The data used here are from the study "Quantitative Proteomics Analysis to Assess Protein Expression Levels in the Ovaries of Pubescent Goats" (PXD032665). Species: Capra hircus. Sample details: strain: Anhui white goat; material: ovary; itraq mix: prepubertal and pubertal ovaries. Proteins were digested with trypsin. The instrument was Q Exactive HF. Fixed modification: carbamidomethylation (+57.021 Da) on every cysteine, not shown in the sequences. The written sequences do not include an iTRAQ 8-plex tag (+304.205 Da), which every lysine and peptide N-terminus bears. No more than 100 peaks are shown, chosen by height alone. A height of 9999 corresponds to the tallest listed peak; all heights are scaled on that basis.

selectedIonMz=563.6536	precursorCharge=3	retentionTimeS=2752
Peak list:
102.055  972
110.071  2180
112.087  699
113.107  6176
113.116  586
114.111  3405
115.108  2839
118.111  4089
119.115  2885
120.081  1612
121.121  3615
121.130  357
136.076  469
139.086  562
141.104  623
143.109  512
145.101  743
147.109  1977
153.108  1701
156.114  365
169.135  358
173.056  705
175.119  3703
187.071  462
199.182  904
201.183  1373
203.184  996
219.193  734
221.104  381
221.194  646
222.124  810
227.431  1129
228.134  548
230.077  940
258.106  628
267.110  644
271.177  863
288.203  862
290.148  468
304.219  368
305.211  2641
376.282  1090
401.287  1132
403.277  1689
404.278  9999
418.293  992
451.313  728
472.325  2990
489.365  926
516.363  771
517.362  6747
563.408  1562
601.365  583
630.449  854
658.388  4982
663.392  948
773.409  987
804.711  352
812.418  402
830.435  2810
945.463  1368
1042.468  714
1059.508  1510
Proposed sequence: VLINDGN[Deamidated]GEAILR - 99%
Mods: deamidation on N7
Chemical formula: C66[13C]7H125N20[15N]O24
Calculated monoisotopic mass: 1687.9412 Da
Mass error: -1.3 ppm
Explained intensity: 73%
Precursor neutral mass: 1687.939 Da
Peak identities:
102.055,immonium E
112.087,immonium R-NH3
113.107,tag reporter
113.116,tag reporter
114.111,tag reporter
115.108,tag reporter
118.111,tag reporter
119.115,tag reporter
121.121,tag reporter
173.056,internal-DG
175.119,y1+
187.071,internal-GE
228.134,internal-IN
230.077,internal-ND
258.106,internal-GEA
271.177,y2-NH3+
288.203,y2+
305.211,tag ion
376.282,a1+
401.287,y3+
404.278,b1+
472.325,y4+
489.365,a2+
517.362,b2+
601.365,y5+
630.449,b3+
658.388,y6+
773.409,y7+
812.418,y8-H2O+
830.435,y8+
945.463,y9+
1042.468,y10-NH3+
1059.508,y10+